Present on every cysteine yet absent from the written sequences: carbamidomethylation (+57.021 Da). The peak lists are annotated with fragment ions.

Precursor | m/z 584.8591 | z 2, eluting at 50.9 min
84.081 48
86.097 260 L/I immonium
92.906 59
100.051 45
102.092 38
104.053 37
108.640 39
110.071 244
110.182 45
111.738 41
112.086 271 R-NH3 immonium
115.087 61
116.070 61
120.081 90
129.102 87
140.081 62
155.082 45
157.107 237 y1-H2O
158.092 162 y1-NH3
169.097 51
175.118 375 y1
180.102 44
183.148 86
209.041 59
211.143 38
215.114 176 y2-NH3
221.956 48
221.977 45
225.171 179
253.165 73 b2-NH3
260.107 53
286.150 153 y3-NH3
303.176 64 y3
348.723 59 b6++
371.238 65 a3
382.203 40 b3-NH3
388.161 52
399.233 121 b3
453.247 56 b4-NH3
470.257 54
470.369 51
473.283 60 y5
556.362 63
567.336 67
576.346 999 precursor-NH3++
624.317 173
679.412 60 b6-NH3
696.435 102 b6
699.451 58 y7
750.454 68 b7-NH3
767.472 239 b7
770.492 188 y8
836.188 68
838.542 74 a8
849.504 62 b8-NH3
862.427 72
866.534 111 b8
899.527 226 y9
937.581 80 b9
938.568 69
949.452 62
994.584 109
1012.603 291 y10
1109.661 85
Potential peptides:
1) RLEALLAVAGR - 0.99
Modifications: none | Monoisotopic mass: 1167.7088 Da | Precursor error: -4.4 ppm | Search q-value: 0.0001 | From protein: ATP-dependent protease subunit HslV (hslV, A0A0K2G6S8) | Protein's organism: Nitrospira moscoviensis | Neutral mass: 1167.704 Da | Residues whose order the peaks leave open: none

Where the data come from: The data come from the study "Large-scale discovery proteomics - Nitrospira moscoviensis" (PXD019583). Source species: Nitrospira moscoviensis. Conditions of this sample: run type: fraction series; strain: M-1; genome: NZ_CP011801.1; material: cells; medium: NOB mineral salts medium with nitrite; setting: membrane bioreactor, steady state; extract: soluble protein fraction, high pH reversed-phase fractionated; fraction: high pH fraction 7. Protein cleavage by trypsin. Data acquired on Q Exactive.